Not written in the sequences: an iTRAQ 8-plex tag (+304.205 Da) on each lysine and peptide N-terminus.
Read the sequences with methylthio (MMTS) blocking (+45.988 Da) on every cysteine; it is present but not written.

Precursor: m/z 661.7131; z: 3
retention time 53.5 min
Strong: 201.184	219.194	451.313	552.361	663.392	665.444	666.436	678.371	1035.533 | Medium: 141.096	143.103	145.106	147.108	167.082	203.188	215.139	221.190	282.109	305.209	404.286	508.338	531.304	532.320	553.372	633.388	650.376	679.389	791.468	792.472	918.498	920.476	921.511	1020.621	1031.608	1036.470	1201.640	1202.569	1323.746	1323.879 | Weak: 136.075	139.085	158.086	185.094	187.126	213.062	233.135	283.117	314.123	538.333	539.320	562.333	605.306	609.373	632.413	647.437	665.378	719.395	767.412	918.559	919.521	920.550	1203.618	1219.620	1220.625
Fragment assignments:
  451.313 y1
  552.361 y2
  665.444 y3
  532.320 y7²⁺
  531.304 b2
  678.371 b3
  791.468 b4
  1035.533 b6
  1219.620 b8
  647.437 y3-H2O
  650.376 a3
  305.209 intact tag
  1220.625 b8 isotope
First choice: PEFLEDPSVLTK (confidence 99%)
Calculated mass: 1982.1186 Da
Mass error: -0.6 ppm
Protein match: Lamina-associated polypeptide 2, isoform alpha (TMPO, P42166)
Location: 2-13
Order not shown by the fragments: P1-E2, P7-S8

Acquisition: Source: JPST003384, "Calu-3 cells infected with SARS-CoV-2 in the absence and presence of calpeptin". Sample from Homo sapiens. Conditions of this sample: strain: Calu-3; material: cells. The digesting enzyme was trypsin. The data come from TripleTOF 5600.